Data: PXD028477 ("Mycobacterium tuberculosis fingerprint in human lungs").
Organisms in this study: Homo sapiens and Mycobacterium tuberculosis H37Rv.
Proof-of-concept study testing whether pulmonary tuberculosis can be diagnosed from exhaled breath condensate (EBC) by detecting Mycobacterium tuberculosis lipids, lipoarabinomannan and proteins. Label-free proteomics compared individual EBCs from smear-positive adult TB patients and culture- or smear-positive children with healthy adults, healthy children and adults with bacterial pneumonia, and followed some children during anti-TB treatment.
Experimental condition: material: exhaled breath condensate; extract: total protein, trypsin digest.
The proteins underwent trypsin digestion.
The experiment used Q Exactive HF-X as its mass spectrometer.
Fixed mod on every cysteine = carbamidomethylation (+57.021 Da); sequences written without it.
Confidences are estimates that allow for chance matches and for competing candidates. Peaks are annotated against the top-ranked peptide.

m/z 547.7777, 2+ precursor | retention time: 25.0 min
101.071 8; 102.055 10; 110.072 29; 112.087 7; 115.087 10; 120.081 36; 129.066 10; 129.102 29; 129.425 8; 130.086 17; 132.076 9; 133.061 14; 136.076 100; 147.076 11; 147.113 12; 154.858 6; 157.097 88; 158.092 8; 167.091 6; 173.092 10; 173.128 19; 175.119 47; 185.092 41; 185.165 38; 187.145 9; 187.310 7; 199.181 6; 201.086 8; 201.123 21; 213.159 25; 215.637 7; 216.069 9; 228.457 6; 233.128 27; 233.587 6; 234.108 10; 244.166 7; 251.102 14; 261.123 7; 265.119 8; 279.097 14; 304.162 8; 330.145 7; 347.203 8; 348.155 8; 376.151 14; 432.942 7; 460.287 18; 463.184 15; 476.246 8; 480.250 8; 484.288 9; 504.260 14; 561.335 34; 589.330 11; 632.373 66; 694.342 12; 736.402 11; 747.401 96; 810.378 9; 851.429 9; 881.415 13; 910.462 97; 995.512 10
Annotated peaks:
| m/z | ion |
|---|---|
| 112.087 | immonium R-NH3 |
| 136.076 | immonium Y |
| 157.097 | a2 |
| 158.092 | y1-NH3 |
| 173.092 | internal AT |
| 175.119 | y1 |
| 185.092 | b2 |
| 233.128 | internal PY-CO |
| 251.102 | internal YD-CO |
| 261.123 | internal PY |
| 279.097 | internal YD |
| 330.145 | b3-H2O |
| 347.203 | y3 |
| 348.155 | b3 |
| 376.151 | internal PYD |
| 460.287 | y4 |
| 463.184 | b4 |
| 504.260 | y9²⁺ |
| 561.335 | y5 |
| 632.373 | y6 |
| 747.401 | y7 |
| 910.462 | y8 |
Interpretation: SPYDATLTAR
Assignment confidence: confident
Theoretical neutral mass: 1093.5404 Da; Error: +0.4 ppm; Backbone bonds with an ion: 8 of 9; Taxon: Mycobacterium tuberculosis